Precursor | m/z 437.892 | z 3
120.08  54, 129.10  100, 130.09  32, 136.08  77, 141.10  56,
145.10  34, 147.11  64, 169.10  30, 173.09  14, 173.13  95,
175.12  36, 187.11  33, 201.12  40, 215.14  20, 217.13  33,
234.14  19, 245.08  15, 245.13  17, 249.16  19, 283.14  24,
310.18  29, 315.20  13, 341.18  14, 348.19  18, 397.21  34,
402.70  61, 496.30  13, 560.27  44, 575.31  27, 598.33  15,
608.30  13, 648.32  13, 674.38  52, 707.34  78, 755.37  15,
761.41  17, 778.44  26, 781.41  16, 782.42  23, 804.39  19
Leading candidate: EDLTASAQHALR
Match probability: 70%
Other contenders: DKEVNSQLYSK selected as M+1 5%
Peak annotations (first sequence): 175.12: y1; 245.08: b2; 496.30: y4; 560.27: b11-H2O++; 782.42: y7

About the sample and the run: The sample was digested using trypsin. Spectrometer: Orbitrap Fusion Lumos.